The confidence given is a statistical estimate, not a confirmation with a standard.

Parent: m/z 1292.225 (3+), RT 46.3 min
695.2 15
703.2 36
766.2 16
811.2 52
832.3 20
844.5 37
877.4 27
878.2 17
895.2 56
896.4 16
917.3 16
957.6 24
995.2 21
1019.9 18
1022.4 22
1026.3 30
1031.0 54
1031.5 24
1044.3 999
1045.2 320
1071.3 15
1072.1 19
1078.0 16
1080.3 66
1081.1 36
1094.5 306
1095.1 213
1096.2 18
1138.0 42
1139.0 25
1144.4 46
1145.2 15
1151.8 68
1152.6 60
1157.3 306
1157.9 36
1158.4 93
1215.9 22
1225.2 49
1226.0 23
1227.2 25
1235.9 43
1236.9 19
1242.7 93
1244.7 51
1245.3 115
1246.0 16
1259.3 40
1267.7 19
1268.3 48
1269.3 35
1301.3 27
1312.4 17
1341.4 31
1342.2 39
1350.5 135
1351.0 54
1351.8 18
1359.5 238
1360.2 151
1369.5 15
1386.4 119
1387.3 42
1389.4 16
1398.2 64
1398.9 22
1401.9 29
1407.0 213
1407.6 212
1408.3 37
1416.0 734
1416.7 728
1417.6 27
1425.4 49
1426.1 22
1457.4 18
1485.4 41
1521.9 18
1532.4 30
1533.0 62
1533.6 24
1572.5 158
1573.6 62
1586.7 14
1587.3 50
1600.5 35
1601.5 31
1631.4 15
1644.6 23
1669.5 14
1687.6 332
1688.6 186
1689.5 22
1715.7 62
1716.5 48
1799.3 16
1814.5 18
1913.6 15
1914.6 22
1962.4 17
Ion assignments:
703.2,y6
1044.3,y9 +PDE
1157.3,y10 +I
1386.4,y12 +TQ
1485.4,y13 +V
1600.5,y14 +D
1715.7,y15 +D
1094.5,y19(2+)
1151.8,y20(2+) +D
811.2,b8
1425.4,b14
1572.5,b15 +F
1687.6,b16 +D
1031.0,b19(2+) +PEF
1080.3,b20(2+) +V
1138.0,b21(2+) +D
1245.3,b23(2+) +DV
1359.5,b25(2+) +TQ
1416.0,b26(2+) +I
1242.7,b34(3+)
1026.3,y9-H2O
1235.9,b23-H2O(2+)
1350.5,b25-H2O(2+)
1407.0,b26-H2O(2+)
1045.2,y9 M+1
1387.3,y12 M+1
1573.6,b15 M+1
1601.5,y14 M+1
1688.6,b16 M+1
1716.5,y15 M+1
Top hit: TEGIGTHDPSTSELFDPEFVDDVTQIPDEDTHAEM
Est. probability: 99%
Not ruled out: nothing close
PTMs: none
Molecular formula: C165H244N40O66S
Theoretical neutral mass: 3873.6687 Da
Intensity explained: 61%
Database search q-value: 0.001
Measured neutral mass: 3873.653 Da
Termini: one end was not made by the enzyme
Stretches of unproven order: T1-D8, P9-L14, P17-F19, T24-Q25, P27-E29, D30-E34

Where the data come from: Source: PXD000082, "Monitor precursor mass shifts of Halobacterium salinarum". Species in the dataset: Halobacterium salinarum and Homo sapiens. The sample: strain: NRC-1; material: gas vesicle-depleted cell lysate; medium: complex Halobacterium medium with trace metals (CM+). Proteins were proteolysed with trypsin. MS2 spectra: CID, acquired on LTQ Orbitrap. Fragment tolerance: 0.5 m/z.